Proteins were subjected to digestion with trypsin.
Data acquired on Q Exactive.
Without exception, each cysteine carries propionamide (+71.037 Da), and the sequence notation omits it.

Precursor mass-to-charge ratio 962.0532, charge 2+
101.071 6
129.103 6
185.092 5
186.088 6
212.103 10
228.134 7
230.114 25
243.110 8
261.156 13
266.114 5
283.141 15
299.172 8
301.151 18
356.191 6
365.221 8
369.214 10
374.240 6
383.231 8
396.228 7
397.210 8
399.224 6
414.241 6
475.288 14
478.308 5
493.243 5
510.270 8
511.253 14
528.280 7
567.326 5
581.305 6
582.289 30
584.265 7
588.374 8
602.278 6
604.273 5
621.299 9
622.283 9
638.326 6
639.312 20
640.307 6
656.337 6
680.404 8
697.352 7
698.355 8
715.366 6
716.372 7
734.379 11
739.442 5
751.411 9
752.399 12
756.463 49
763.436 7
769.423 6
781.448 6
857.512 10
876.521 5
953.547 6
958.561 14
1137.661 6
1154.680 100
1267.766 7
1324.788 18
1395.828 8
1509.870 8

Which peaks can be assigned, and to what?
101.071 (a1), 129.103 (y1-H2O), 186.088 (int NA), 212.103 (b2-H2O), 228.134 (int LN), 230.114 (b2), 243.110 (int NAG), 261.156 (y2), 283.141 (b3-H2O), 299.172 (int ALN), 301.151 (b3), 356.191 (int LNAG), 374.240 (y3), 383.231 (int TPAL), 396.228 (b4-H2O), 397.210 (b4-NH3), 399.224 (int PVTT), 475.288 (y4), 510.270 (b5-H2O), 511.253 (b5-NH3), 528.280 (b5), 581.305 (b6-H2O), 582.289 (b6-NH3), 588.374 (y5), 638.326 (b7-H2O), 639.312 (b7-NH3), 656.337 (b7), 739.442 (y7-NH3), 751.411 (b8-H2O), 752.399 (b8-NH3), 756.463 (y7), 769.423 (b8), 857.512 (y8), 953.547 (prec-NH3++), 958.561 (y9), 1137.661 (y11-NH3), 1154.680 (y11), 1267.766 (y12), 1324.788 (y13), 1395.828 (y14), 1509.870 (y15)

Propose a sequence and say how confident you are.
QTALNAGLPVTTPALTINK, 0.99

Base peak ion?
Assignment for m/z 1154.680: y11, i.e. the last 11 residues (PVTTPALTINK), charge 1+.

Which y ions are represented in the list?
y2, y3, y4, y5, y7, y8, y9, y11, y12, y13, y14 and y15.

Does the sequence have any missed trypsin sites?
None.

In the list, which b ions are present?
b2, b3, b5, b7 and b8.